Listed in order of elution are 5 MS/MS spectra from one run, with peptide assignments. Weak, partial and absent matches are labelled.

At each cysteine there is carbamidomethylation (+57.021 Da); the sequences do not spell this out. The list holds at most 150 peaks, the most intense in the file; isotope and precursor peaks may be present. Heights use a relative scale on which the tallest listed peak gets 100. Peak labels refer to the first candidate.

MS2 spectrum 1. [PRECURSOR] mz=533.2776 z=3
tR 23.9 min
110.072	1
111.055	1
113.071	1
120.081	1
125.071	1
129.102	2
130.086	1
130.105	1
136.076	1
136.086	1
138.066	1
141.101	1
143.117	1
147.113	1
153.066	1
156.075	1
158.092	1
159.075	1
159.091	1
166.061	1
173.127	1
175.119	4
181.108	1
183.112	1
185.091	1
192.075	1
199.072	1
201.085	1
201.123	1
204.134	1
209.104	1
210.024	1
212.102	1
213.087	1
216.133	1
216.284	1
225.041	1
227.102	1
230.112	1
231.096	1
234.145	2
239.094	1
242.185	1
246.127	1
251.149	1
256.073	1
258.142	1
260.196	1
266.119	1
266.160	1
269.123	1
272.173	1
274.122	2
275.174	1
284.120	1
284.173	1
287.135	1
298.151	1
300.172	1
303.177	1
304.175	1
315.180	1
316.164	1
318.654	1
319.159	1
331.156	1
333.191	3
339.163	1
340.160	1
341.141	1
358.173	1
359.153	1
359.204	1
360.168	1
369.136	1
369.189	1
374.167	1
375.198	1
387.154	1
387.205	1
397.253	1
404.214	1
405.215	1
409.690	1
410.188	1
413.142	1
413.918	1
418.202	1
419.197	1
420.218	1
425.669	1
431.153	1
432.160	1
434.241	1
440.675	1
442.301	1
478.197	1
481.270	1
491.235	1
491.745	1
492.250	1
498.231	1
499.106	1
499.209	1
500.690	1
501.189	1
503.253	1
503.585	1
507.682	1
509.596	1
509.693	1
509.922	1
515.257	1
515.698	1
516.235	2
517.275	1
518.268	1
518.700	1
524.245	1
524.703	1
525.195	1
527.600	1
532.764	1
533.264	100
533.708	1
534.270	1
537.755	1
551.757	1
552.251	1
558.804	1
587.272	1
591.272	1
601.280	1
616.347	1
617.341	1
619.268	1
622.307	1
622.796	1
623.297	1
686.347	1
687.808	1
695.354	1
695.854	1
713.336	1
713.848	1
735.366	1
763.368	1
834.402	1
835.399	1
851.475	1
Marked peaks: 110.072 = imm(H); 120.081 = imm(F); 129.102 = y1-18; 130.086 = y1-17; 130.105 = y1-18 M+1; 147.113 = y1; 181.108 = a2; 209.104 = b2; 266.160 = y2-18; 284.173 = y2; 341.141 = a3; 369.136 = b3; 374.167 = b6^2; 397.253 = y3; 409.690 = b7^2; 410.188 = b7^2 M+1; 509.596 = y12^3; 527.600 = p-17^3; 551.757 = b9^2; 558.804 = y9^2; 601.280 = b10^2; 616.347 = y5-17; 619.268 = b5; 695.354 = y11^2; 695.854 = y11^2 M+1; 851.475 = y7
Shortlist: {"AHCLHQAFHVLHK": "90%"}
Molecular formula: C72H108N24O16S | Precursor error: +0.9 ppm | Bonds covered: 11 of 12 | Measured neutral mass: 1596.811 Da

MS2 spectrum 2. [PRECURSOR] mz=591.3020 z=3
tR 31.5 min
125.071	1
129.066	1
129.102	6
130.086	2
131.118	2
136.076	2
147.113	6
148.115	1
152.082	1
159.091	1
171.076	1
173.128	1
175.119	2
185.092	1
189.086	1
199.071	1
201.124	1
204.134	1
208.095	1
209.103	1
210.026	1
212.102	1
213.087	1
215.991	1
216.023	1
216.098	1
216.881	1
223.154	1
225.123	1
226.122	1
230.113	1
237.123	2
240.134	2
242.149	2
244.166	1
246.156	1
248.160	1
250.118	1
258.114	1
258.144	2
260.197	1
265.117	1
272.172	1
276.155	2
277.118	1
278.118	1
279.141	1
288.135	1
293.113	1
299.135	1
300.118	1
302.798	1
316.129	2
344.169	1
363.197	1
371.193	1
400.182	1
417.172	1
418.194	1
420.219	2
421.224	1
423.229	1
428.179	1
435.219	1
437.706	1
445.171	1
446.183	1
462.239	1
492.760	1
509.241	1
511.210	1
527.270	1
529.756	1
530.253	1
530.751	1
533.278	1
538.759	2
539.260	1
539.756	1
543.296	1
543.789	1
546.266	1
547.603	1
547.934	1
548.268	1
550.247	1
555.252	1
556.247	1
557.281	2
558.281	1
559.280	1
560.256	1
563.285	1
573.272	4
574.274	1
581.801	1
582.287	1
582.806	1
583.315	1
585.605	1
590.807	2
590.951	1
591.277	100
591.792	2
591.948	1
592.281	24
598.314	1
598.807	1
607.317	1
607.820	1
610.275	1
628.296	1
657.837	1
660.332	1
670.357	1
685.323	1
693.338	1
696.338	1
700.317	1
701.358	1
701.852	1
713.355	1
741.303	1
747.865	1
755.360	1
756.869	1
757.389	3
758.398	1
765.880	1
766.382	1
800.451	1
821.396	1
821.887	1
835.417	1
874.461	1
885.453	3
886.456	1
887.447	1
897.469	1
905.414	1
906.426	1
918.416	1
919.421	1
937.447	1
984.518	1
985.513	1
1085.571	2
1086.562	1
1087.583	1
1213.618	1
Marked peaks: 175.119 = y1; 225.123 = b2-17; 242.149 = b2; 279.141 = y5^2; 363.197 = y3; 371.193 = b3; 418.194 = STQT internal; 420.219 = y4; 421.224 = y4 M+1; 492.760 = y9^2; 543.296 = y10^2; 557.281 = y5; 558.281 = y5 M+1; 598.314 = y11-18^2; 598.807 = y11-17^2; 607.317 = y11^2; 607.820 = y11^2 M+1; 657.837 = y12^2; 670.357 = y6; 696.338 = b13-18^2; 701.358 = y13^2; 756.869 = y14-18^2; 757.389 = y7; 758.398 = y7 M+1; 765.880 = y14^2; 766.382 = y14^2 M+1; 821.396 = y15-17^2; 885.453 = y8; 886.456 = y8 M+1; 887.447 = b8; 984.518 = y9; 985.513 = y9 M+1; 1085.571 = y10; 1213.618 = y11
Shortlist: {"LQESTQTVQSLHGSTR": "99%"}
Molecular formula: C72H122N24O28 | Precursor error: -1.1 ppm | Bonds covered: 13 of 15 | Measured neutral mass: 1770.884 Da

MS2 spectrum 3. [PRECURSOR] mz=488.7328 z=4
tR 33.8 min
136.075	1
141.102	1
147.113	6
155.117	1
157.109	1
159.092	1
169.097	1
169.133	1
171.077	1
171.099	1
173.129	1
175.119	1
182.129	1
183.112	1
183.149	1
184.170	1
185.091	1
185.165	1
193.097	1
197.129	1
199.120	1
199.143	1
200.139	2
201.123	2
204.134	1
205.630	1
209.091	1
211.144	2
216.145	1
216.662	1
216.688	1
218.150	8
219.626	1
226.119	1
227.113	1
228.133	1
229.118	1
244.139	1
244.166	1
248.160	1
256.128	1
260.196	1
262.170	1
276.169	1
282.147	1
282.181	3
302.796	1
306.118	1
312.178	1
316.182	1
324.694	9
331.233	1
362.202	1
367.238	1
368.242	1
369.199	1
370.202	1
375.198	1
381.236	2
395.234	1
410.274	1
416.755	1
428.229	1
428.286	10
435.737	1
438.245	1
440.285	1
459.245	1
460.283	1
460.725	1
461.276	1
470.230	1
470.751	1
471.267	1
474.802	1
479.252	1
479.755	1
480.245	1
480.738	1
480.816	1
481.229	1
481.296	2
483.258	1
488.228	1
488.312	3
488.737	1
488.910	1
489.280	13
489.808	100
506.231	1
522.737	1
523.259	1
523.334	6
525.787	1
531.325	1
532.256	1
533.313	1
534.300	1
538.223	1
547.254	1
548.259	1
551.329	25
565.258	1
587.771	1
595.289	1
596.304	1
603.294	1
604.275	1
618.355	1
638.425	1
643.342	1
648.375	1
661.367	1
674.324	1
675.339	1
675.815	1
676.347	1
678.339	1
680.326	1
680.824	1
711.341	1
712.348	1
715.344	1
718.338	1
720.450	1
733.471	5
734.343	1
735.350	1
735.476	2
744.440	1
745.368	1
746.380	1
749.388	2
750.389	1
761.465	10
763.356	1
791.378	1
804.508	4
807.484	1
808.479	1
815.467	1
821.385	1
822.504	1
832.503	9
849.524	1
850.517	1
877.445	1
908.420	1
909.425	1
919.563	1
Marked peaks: 136.075 = imm(Y); 157.109 = y1-18; 175.119 = y1; 226.119 = b2-18; 312.178 = y2; 369.199 = y3; 370.202 = y3 M+1; 522.737 = b9^2; 523.259 = y9^2; 532.256 = y4; 603.294 = y5; 604.275 = b10^2; 674.324 = y6; 680.326 = y12^2; 680.824 = y12^2 M+1; 745.368 = y7; 908.420 = y8; 909.425 = y8 M+1
Shortlist: {"DKEGYNSIHYAAAYGHR": "50%", "something unlisted": "50%"}
Measured neutral mass: 1950.902 Da

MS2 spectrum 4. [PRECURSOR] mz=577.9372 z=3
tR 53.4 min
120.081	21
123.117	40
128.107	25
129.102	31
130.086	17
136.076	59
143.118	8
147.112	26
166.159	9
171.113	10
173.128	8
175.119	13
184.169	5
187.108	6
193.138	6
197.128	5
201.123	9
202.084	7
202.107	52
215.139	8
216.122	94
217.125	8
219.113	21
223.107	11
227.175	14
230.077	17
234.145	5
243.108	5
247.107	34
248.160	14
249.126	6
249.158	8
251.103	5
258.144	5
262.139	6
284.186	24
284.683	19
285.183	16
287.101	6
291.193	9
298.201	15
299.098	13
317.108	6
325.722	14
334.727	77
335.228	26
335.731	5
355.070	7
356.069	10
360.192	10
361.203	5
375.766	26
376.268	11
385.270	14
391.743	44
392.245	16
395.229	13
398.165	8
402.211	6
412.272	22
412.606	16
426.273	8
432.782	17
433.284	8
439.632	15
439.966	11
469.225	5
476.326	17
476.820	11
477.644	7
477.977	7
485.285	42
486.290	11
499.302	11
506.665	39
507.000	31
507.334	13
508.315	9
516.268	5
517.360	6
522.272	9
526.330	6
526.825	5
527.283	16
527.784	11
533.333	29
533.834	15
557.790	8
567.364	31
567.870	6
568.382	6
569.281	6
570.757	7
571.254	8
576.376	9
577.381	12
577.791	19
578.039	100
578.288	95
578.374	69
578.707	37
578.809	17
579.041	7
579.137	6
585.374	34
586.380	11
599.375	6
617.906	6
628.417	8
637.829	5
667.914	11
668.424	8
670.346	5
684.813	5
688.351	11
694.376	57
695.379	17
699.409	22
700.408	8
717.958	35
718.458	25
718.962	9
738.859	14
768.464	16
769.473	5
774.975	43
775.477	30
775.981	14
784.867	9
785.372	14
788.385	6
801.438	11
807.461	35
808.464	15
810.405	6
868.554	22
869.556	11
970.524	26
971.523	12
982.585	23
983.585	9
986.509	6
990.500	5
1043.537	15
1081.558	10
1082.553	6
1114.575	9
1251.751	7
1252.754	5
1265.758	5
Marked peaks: 120.081 = imm(F); 129.102 = y1-18; 130.086 = y1-17; 136.076 = imm(Y); 147.112 = y1; 223.107 = a2; 251.103 = b2; 262.139 = y2; 361.203 = y3; 570.757 = y10^2; 571.254 = y10^2 M+1; 684.813 = y12^2; 784.867 = y14^2; 785.372 = y14^2 M+1
Shortlist: {"YSLLDHGEGHFDVDK": "90%"}
Molecular formula: C77H110N20O26 | Precursor error: -0.1 ppm | Bonds covered: 7 of 14 | Measured neutral mass: 1730.790 Da

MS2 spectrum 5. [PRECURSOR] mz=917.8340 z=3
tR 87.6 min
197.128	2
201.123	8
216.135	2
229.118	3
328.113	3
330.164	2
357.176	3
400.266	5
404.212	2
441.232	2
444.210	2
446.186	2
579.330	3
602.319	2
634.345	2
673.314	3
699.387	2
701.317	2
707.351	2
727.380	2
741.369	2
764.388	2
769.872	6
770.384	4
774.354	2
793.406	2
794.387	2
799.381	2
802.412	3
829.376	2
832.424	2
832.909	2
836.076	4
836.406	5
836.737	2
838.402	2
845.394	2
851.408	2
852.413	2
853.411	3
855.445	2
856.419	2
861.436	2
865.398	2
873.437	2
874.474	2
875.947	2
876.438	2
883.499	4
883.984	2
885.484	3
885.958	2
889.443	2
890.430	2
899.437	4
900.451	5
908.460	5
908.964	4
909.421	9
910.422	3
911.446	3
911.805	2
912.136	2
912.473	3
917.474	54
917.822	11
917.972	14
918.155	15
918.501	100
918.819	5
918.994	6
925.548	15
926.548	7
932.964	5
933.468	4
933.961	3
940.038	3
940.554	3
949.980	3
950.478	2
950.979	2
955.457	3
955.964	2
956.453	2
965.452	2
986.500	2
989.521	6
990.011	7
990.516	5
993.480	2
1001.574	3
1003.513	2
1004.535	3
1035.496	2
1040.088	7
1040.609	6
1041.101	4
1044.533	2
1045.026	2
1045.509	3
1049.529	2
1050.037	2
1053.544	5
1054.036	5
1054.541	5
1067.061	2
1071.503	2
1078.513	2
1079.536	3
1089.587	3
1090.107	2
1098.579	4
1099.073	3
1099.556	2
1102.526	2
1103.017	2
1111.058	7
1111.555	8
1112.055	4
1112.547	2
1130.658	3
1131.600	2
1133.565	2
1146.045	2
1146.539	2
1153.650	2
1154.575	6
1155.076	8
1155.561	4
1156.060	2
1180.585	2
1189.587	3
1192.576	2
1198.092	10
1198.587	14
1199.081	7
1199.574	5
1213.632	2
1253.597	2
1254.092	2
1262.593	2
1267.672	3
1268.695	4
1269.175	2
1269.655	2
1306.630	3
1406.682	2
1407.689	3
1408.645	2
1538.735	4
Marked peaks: 216.135 = b2; 446.186 = b4; 634.345 = y12^2; 673.314 = b6; 774.354 = b7; 802.412 = b16-18^2; 856.419 = b8-17; 873.437 = b8; 874.474 = y18-18^2; 875.947 = b17^2; 883.499 = y18^2; 940.038 = y19^2; 986.500 = b9; 1003.513 = b20^2; 1040.088 = y21^2; 1130.658 = y11; 1153.650 = y23^2; 1154.575 = b12-17; 1267.672 = y12; 1268.695 = y25^2
Shortlist: {"SKDDQVTVIGAGVTLHEALAAAESLKK": "90%"}
Molecular formula: C119H203N33O41 | Precursor error: -0.5 ppm | Bonds covered: 10 of 26 | Measured neutral mass: 2750.480 Da

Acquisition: The sample was prepared from Mus musculus. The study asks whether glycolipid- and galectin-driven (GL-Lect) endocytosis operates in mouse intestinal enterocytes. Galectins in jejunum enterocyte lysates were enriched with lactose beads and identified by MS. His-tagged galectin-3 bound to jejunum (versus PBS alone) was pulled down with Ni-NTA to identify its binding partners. Experimental condition: strain: C57BL/6; material: jejunum enterocytes. Cleavage enzyme: trypsin. Fragmentation used: HCD.